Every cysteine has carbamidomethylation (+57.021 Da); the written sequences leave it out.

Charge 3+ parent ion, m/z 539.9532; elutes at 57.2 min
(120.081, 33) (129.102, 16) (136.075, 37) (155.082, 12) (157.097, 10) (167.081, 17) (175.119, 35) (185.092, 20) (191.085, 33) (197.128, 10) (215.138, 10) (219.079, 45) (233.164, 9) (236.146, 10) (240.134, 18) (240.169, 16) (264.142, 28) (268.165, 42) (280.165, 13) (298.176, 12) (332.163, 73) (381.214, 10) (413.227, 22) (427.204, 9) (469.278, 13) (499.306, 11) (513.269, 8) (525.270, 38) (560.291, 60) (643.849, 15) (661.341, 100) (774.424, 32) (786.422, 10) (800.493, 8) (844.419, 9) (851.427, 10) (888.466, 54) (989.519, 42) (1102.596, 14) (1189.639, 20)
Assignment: M(ox)AIPSLTNLTFTHR [near certain]
Modified residues: oxidation on M1
Chemical formula: C71H116N20O21S
Calculated monoisotopic mass: 1616.8345 Da
Backbone bonds with an ion: 11 of 13
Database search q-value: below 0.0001
Measured neutral mass: 1616.838 Da
Stretches of unproven order: M1-A2, T12-H13
Annotated peaks:
(120.081, 33) [Imm-F] (129.102, 16) [n/a] (136.075, 37) [n/a] (155.082, 12) [b2-64] (157.097, 10) [internal PS-28] (167.081, 17) [internal PS-18] (175.119, 35) [y1] (185.092, 20) [internal PS] (191.085, 33) [a2] (197.128, 10) [internal LT-18] (215.138, 10) [internal LT] (219.079, 45) [b2] (233.164, 9) [n/a] (236.146, 10) [n/a] (240.134, 18) [n/a] (240.169, 16) [n/a] (264.142, 28) [n/a] (268.165, 42) [b3-64] (280.165, 13) [internal IPS-18] (298.176, 12) [internal IPS] (332.163, 73) [b3] (381.214, 10) [n/a] (413.227, 22) [y3] (427.204, 9) [n/a] (469.278, 13) [n/a] (499.306, 11) [n/a] (513.269, 8) [internal PSLTN] (525.270, 38) [n/a] (560.291, 60) [y4] (643.849, 15) [y11^2+] (661.341, 100) [y5] (774.424, 32) [y6] (786.422, 10) [n/a] (800.493, 8) [n/a] (844.419, 9) [b8] (851.427, 10) [n/a] (888.466, 54) [y7] (989.519, 42) [y8] (1102.596, 14) [y9] (1189.639, 20) [y10]

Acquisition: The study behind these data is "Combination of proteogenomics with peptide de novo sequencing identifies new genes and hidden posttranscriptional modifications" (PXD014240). Sample species: Sordaria macrospora. Sample details: strain: R19027 (wild type); genotype: wild type; genome: PRJNA391581; material: mycelium; time: 7 days; medium: BMM liquid medium; method: trypsin digestion, pH 8. Protease for the digest: trypsin.